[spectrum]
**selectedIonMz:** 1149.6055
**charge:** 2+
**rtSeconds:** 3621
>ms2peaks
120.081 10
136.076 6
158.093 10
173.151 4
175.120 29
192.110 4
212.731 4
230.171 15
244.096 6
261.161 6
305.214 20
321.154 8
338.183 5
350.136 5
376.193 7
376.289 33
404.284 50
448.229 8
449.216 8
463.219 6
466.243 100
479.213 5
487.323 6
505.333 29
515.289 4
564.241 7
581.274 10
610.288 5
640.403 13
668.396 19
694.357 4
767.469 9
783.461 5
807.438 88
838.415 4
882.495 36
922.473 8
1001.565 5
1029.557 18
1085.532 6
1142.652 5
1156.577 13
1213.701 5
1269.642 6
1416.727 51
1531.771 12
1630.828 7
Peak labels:
175.12  y1 +R
338.18  y2 +Y
466.24  y3 +Q
581.27  y4 +D
694.36  y5 +L
807.44  y6 +I
922.47  y7 +D
1085.53  y8 +Y
1156.58  y9 +A
1269.64  y10 +L
1416.73  y11 +F
1531.77  y12 +D
1630.83  y13 +V
404.28  b1 +(tmtpro)-V
505.33  b2 +T
668.40  b3 +Y
767.47  b4 +V
882.50  b5 +D
1029.56  b6 +F
1142.65  b7 +L
1213.70  b8 +A
158.09  y1-NH3
321.15  y2-NH3
449.22  y3-NH3
564.24  y4-NH3
487.32  b2-H2O
376.29  a1
640.40  a3
1001.57  a6
244.10  internal DQ
261.16  internal FL
350.14  internal AYD
463.22  internal LAYD
479.21  internal TYVD
120.08  imm(F)
136.08  imm(Y)
305.21  cleaved tag
Suggested sequence: (tmtpro)-VTYVDFLAYDILDQYR
Est. probability: 99%
Lower-ranked matches: none
Chemical formula: C102[13C]7H161N21[15N]2O31
Theoretical neutral mass: 2297.1904 Da
Explained intensity: 92%
Bond coverage: 15 of 15
Precursor neutral mass: 2297.196 Da
Order taken from the database: none

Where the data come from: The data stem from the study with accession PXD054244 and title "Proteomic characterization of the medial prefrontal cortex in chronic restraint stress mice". Sample species: Mus musculus. Conditions of this sample: material: medial prefrontal cortex. The digestion used trypsin. For these measurements the instrument was Orbitrap Fusion Lumos.